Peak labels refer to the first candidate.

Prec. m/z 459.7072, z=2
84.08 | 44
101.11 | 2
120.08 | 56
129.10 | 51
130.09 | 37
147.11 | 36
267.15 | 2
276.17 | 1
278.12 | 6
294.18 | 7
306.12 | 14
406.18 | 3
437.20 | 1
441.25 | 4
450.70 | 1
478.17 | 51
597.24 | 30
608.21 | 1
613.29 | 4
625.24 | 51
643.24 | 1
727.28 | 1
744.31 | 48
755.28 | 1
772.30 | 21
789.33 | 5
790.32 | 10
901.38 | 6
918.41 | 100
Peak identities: imm(K-NH3) (84.08), imm(K) (101.11), imm(F) (120.08), y1-H2O (129.10), y1-NH3 (130.09), y1 (147.11), y2-H2O (276.17), y2 (294.18), y3 (441.25), precursor-H2O 2+ (450.70), b4 (478.17), b5-NH3 (608.21), b5 (625.24), a6 (744.31), b6-NH3 (755.28), b6 (772.30), precursor (918.41)
Proposed sequence: DSQM(+15.99)FFK, more likely than not
Precursor neutral mass: 917.400 Da

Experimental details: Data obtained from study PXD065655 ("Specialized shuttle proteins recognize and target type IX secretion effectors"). The biological source of the sample is Flavobacterium johnsoniae. The sample: strain: CJ1827 (streptomycin-resistant derivative of ATCC 17061); material: cell lysate; medium: Casitone Yeast Extract (CYE); extract: anti-GFP co-immunoprecipitation after DSSO cross-linking. Digestion was done with trypsin. The experiment used Q Exactive Plus as its mass spectrometer. Multiply charged fragments may be listed at their singly charged m/z, since the data were charge-deconvoluted.